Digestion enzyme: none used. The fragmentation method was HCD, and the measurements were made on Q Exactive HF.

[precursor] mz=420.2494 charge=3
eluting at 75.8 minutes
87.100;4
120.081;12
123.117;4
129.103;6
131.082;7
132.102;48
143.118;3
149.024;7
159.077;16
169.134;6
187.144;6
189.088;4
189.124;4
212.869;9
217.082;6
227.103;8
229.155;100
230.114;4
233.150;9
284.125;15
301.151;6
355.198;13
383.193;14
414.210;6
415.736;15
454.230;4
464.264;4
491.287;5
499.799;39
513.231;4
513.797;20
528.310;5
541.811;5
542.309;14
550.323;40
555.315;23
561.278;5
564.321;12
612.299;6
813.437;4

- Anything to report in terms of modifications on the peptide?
  No, there is none to report.

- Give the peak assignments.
  y1 at 132.10 | y2 at 233.15 | b4 at 414.21 | b5 at 561.28 | b7(2+) at 415.74 | b8(2+) at 464.26 | b9(2+) at 513.80 | b10(2+) at 564.32 | b7-NH3 at 813.44 | b10-H2O(2+) at 555.32 | imm(F) at 120.08

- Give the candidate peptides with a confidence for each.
  REAGFLRPVTI (99%)

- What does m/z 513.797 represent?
  Peak at m/z 513.797, assigned b9(2+): the first 9 residues (REAGFLRPV), charge 2+.

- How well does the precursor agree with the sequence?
  Compared with the calculated m/z (420.2471), the error amounts to +5.6 ppm.